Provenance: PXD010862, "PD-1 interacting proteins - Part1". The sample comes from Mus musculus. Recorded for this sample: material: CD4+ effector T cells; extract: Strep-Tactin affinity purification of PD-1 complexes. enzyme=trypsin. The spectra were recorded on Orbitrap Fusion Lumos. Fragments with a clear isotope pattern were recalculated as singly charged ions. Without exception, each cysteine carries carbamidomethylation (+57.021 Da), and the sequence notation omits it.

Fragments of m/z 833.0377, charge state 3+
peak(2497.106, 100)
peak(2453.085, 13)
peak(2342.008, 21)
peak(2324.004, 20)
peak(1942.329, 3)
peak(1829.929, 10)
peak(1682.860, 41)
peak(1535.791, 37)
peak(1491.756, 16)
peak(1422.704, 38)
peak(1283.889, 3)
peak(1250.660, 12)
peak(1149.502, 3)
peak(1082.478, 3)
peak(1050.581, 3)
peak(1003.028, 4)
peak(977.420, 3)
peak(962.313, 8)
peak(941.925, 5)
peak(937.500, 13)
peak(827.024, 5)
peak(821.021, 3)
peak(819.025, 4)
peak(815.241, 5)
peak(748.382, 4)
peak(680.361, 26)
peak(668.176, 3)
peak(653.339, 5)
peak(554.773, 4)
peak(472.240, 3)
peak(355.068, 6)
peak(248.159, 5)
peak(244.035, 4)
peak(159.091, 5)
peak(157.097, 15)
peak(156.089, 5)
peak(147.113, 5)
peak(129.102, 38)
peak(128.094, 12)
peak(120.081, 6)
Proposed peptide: GVDDLDFFIGDEAIEKPTYATK, carrying an iron(III) ion in place of three protons (+52.911 Da) at an undetermined site
Match probability: 0.90
Protein: Actin-related protein 3 (Actr3, Q99JY9); Position in protein: 54-75; Organism: Mus musculus; Measured neutral mass: 2496.091 Da
Labelled peaks: {"imm. F": 120.081, "a2": 129.102, "y1": 147.113, "b2": 157.097, "y2": 248.159, "b6": 668.176, "y6": 680.361, "b7": 815.241, "y8": 937.500, "b8": 962.313, "y9": 1050.581, "y11": 1250.660, "y13": 1422.704, "y14": 1535.791, "y15": 1682.860, "y16": 1829.929, "precursor": 2497.106}